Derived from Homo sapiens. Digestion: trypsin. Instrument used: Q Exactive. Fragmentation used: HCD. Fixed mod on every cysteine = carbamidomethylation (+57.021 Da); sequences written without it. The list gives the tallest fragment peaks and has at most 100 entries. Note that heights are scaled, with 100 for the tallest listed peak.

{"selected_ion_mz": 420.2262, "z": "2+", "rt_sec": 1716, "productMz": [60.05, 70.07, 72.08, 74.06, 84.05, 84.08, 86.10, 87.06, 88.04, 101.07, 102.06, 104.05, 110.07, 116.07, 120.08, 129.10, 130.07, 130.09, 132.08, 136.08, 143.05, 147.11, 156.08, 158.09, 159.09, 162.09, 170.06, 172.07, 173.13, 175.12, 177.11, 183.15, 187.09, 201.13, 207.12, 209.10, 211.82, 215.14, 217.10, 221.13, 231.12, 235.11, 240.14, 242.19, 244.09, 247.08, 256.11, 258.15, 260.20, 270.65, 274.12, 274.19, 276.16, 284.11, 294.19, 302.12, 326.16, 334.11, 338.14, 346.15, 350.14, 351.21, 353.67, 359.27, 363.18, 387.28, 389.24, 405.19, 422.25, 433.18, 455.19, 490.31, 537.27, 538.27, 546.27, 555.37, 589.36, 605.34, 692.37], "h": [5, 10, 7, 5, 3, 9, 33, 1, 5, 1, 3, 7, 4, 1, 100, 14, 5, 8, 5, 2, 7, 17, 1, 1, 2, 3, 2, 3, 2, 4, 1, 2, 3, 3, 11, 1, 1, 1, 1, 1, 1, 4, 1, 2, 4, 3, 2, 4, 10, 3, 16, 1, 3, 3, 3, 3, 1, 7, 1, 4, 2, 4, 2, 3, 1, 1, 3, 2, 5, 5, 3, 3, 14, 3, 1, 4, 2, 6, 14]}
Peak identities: 147.11 -> y1, 260.20 -> y2, 359.27 -> y3, 490.31 -> y4, 605.34 -> y5, 692.37 -> y6, 235.11 -> b2, 350.14 -> b3, 129.10 -> y1-H2O, 130.09 -> y1-NH3, 242.19 -> y2-H2O, 207.12 -> a2, 231.12 -> internal MV, 247.08 -> internal DM, 334.11 -> internal SDM, 346.15 -> internal DMV, 433.18 -> internal SDMV, 60.05 -> immonium S, 72.08 -> immonium V, 84.08 -> immonium K-NH3, 86.10 -> immonium L/I, 88.04 -> immonium D, 104.05 -> immonium M, 120.08 -> immonium F
ID: FSDMVLK (prob. 99%)
Error: +14.2 ppm; Bonds covered: 6 of 6; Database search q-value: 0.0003; From protein: Transferrin receptor protein 1 (TFRC, P02786); Organism: Homo sapiens; Observed mass: 838.438 Da; Specificity: one end was not made by the enzyme; Order taken from the database: none